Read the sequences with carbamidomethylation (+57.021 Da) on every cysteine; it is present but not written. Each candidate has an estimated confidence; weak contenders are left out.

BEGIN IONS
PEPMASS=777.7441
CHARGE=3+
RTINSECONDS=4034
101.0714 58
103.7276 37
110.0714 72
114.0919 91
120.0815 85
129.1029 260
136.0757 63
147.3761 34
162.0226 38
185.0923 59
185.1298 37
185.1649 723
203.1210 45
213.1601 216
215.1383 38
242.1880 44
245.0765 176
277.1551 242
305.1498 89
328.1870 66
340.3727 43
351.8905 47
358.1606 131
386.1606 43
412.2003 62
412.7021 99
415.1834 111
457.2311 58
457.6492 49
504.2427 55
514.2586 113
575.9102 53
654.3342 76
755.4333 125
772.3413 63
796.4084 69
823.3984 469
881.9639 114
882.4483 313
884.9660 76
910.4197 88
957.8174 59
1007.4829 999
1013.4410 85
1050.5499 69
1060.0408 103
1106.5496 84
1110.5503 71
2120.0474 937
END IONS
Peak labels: 514.2586: y4, 823.3984: y7 +PPD, 412.2003: y7++, 910.4197: y8 +S, 1007.4829: y9 +P, 504.2427: y9++, 1106.5496: y10 +V, 796.4084: y14++, 1060.0408: y19++, 213.1601: b2 +LV, 328.1870: b3 +D, 457.2311: b4 +E, 129.1029: y1-H2O, 185.1649: a2, 185.0923: int PS, 242.1880: int IK, 245.0765: int DE, 358.1606: int DEL, 415.1834: int DELG, 110.0714: imm(H)
Proposed peptide: LVDELGLDEIKVPSPPDTHEK (confidence 90%)
Modifications: none
Mass error: +4.2 ppm
Explained intensity: 55%
Bonds covered: 9 of 20
Observed mass: 2330.210 Da
Residues whose order the peaks leave open: L1-V2, L5-L7, D8-K11, P15-D17, T18-K21

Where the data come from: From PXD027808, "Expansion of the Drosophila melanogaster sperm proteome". Sample: Drosophila melanogaster. Sample conditions: strain: w1118; material: sperm from seminal vesicles; time: 7 days old; medium: cornmeal medium. The protein sample was treated with trypsin for digestion. Mass spectrometer used: Q Exactive.